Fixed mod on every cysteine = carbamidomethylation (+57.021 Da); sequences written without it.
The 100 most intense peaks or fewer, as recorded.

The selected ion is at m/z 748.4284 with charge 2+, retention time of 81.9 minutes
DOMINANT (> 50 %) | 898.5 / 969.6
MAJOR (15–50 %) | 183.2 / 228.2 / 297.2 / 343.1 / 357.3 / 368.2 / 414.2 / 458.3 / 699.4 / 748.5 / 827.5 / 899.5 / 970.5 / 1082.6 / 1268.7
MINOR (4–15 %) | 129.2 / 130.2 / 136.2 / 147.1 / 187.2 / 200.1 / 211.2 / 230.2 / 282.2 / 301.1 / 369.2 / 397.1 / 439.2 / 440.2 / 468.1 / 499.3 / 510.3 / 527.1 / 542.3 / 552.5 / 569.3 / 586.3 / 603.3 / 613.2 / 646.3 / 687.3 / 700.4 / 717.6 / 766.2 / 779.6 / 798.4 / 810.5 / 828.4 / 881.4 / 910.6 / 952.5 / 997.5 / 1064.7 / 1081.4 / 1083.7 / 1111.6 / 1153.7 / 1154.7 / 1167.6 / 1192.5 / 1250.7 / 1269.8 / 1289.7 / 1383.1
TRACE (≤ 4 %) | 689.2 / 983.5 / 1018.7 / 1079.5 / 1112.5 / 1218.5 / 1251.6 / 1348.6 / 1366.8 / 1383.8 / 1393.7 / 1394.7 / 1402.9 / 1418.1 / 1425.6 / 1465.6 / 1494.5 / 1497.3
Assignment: LNS[+27.9949]ALAAQLQTPIK (prob. 90%)
Modifications: formylation on S3 | Error: +1.1 ppm | Matched intensity: 69% | Cleavages seen: 11 of 13 | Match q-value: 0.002 | Protein match: Vitellogenin 2 (vtg2, Q1MTC4) | Taxon: Danio rerio | Precursor neutral mass: 1494.842 Da
Matched peaks:
ion	m/z
y9+	969.6
y8+	898.5
y9+ isotope	970.5
y10+	1082.6
y12+	1268.7
y3+	357.3
y6+	699.4
y8+ isotope	899.5
y7+	827.5
y4+	458.3
b2+	228.2
b4+	414.2
b3+	343.1
b4-NH3+	397.1
y12+ isotope	1269.8
y10+ isotope	1083.7
y5+	586.3
y11+	1153.7
y7-NH3+	810.5
a5+	499.3
y4-H2O+	440.2
b2-NH3+	211.2
y7+ isotope	828.4
y1+	147.1
y5-NH3+	569.3
a2+	200.1
y6+ isotope	700.4
y9-NH3+	952.5
y11+ isotope	1154.7
y8-NH3+	881.4
b5-NH3+	510.3
a11+	1111.6
y12-H2O+	1250.7
y10-H2O+	1064.7

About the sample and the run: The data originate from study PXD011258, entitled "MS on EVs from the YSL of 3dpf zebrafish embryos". Sample organism: Danio rerio. Sample conditions: material: extracellular vesicles. Peptides were produced with trypsin as the protease. The spectra come from LTQ Orbitrap, and fragmentation was by HCD. MS2 resolution: low (0.5 m/z tolerance).